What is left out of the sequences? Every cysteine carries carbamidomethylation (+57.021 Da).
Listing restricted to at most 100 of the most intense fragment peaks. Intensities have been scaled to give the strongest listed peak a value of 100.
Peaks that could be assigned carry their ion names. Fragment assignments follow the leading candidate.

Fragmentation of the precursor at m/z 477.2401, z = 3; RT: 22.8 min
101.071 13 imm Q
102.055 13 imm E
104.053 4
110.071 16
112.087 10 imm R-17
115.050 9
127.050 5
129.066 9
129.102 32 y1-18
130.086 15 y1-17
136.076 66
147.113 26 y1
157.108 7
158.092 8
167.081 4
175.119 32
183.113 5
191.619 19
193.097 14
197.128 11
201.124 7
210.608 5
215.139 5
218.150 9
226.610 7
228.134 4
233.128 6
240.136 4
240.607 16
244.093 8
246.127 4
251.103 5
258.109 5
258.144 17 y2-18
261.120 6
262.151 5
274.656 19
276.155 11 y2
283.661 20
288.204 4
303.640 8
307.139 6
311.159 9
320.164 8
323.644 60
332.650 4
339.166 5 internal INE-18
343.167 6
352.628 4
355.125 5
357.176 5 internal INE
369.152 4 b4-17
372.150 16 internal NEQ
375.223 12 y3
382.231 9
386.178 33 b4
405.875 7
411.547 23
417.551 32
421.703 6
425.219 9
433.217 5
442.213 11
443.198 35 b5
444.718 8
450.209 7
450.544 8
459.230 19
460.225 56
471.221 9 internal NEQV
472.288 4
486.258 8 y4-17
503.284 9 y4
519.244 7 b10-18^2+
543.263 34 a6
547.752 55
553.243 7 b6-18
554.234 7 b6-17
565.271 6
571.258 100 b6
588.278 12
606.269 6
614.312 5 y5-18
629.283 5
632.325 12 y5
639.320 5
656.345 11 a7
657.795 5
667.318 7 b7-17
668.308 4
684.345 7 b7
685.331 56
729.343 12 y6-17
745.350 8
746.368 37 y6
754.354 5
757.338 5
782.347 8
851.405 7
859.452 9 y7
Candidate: RGGDGQINEQVEK - 99%
Cleavages seen: 9 of 12
Species: Homo sapiens
Precursor neutral mass: 1428.698 Da
Residues the ladder does not order: R1-D4

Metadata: Organism(s): Homo sapiens. Conditions of this sample: strain: VCaP; material: prostate cancer cell line. Proteolysis: trypsin. Fragmentation: HCD; instrument: Q Exactive Plus.